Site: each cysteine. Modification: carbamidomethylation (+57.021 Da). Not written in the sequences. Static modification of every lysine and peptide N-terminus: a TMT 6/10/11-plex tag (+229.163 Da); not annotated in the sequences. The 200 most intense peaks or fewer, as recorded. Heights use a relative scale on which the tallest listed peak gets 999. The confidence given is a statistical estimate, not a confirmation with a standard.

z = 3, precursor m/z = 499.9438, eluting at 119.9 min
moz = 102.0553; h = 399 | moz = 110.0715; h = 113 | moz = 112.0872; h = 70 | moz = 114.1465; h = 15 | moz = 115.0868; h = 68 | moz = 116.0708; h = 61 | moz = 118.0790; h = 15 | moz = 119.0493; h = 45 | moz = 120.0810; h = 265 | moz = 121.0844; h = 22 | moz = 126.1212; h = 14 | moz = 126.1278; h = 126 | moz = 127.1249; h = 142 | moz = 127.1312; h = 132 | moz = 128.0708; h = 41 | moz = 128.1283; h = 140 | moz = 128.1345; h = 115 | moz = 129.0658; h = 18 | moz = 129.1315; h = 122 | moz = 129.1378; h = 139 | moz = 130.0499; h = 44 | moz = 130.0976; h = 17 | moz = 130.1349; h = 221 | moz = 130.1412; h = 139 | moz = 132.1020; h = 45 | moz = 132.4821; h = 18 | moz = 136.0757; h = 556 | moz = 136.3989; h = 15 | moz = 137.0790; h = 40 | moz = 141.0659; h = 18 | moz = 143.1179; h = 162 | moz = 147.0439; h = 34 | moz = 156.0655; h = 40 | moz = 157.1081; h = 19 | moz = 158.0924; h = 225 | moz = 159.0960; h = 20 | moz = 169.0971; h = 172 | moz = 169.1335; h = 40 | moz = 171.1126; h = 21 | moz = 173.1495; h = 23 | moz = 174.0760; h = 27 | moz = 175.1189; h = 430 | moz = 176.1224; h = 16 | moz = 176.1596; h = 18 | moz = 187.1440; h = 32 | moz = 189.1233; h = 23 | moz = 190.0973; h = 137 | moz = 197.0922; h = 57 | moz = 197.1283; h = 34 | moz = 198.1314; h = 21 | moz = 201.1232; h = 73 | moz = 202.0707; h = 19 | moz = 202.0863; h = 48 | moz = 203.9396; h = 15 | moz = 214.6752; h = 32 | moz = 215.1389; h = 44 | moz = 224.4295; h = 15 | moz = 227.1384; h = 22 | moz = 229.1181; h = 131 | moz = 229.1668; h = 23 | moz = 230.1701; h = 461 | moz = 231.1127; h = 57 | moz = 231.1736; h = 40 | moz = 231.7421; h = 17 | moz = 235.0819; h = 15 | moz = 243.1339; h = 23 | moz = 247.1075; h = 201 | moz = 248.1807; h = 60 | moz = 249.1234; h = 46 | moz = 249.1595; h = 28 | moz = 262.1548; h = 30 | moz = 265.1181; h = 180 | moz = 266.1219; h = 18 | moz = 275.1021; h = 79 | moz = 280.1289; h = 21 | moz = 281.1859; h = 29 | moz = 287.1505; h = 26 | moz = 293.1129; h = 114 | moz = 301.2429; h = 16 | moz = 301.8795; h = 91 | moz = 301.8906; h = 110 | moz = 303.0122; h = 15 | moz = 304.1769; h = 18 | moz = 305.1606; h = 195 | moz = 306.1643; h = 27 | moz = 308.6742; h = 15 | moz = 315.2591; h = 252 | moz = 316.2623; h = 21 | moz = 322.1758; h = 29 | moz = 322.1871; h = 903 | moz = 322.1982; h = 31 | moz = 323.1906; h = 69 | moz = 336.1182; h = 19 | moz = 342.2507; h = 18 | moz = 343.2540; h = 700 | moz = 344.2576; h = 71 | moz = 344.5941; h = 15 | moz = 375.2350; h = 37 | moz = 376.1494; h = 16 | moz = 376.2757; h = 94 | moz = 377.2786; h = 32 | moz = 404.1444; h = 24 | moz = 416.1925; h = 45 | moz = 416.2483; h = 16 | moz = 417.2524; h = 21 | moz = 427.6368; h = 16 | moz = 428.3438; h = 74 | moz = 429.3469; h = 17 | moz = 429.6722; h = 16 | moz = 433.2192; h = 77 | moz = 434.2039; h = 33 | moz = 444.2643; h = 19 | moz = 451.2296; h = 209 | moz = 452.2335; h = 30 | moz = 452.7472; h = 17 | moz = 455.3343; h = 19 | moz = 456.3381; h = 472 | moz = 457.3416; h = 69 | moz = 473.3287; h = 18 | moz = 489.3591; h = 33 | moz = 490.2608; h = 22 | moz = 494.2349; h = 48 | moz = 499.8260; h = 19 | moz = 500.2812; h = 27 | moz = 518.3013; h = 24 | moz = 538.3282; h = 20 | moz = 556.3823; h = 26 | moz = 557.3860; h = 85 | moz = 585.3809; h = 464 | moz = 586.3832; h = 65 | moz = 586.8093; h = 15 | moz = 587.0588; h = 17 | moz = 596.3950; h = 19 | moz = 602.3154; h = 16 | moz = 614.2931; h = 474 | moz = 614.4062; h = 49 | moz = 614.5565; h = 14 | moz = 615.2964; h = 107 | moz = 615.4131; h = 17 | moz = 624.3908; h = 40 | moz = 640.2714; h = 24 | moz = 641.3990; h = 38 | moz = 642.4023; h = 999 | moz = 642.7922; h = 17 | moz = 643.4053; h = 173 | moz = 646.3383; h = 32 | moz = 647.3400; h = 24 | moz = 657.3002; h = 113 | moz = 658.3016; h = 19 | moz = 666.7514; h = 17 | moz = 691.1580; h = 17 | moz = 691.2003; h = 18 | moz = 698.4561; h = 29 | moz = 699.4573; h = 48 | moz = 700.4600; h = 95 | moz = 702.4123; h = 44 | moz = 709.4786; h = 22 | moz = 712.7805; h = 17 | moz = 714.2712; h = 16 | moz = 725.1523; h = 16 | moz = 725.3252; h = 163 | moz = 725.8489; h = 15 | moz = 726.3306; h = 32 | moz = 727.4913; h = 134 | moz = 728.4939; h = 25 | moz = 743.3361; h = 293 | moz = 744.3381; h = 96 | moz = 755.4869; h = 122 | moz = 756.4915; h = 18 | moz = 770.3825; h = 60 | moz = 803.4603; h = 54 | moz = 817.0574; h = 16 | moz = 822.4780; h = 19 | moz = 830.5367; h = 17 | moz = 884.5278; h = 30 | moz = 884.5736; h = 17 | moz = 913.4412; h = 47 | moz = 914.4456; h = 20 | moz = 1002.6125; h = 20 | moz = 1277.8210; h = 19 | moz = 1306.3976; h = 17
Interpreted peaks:
102.0553  Imm-E
112.0872  Imm-R-17
120.0810  Imm-F
121.0844  Imm-F M+1
126.1212  tag reporter
126.1278  tag reporter
127.1249  tag reporter
127.1312  tag reporter
128.1283  tag reporter
128.1345  tag reporter
129.1315  tag reporter
129.1378  tag reporter
130.1349  tag reporter
130.1412  tag reporter
136.0757  Imm-Y
137.0790  Imm-Y M+1
143.1179  internal-GL-28
157.1081  y1-18
158.0924  y1-17
159.0960  y1-17 M+1
171.1126  internal-GL
175.1189  y1
176.1224  y1 M+1
215.1389  internal-IE-28
230.1701  cleaved tag
231.1736  cleaved tag M+1
243.1339  internal-IE
265.1181  internal-EY-28
266.1219  internal-EY-28 M+1
275.1021  internal-EY-18
293.1129  internal-EY
304.1769  y2-18
305.1606  y2-17
306.1643  y2-17 M+1
315.2591  a1
316.2623  a1 M+1
322.1871  y2
323.1906  y2 M+1
343.2540  b1
344.2576  b1 M+1
428.3438  a2
429.3469  a2 M+1
433.2192  y3-18
434.2039  y3-17
451.2296  y3
452.2335  y3 M+1
456.3381  b2
457.3416  b2 M+1
557.3860  a3
585.3809  b3
586.3832  b3 M+1
614.2931  y4
614.4062  a4
615.2964  y4 M+1
615.4131  a4 M+1
624.3908  b4-18
642.4023  b4
643.4053  b4 M+1
725.3252  y5-18
726.3306  y5-18 M+1
727.4913  a5
728.4939  a5 M+1
743.3361  y5
744.3381  y5 M+1
755.4869  b5
756.4915  b5 M+1
884.5278  b6
913.4412  y7
914.4456  y7 M+1
Proposed sequence: LIEGLEYEFR
Reliability: confident
Also possible: none found
Calculated mass: 1496.8078 Da | Mass error: +1.2 ppm | Explained intensity: 74% | Protein match: Titin (Ttn, A2ASS6) | Protein positions: 32678-32687 | Species: Mus musculus | Neutral mass: 1496.810 Da | Cleavage: one end was not made by the enzyme | Stretches of unproven order: none

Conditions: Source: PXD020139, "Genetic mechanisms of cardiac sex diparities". The sample is from Mus musculus. Recorded for this sample: material: heart; mixed conditions: sexes and strains or genotypes in one TMT set; fraction: 3. Digestion: trypsin. The mass spectrometer used was Q Exactive HF, with HCD as the fragmentation method.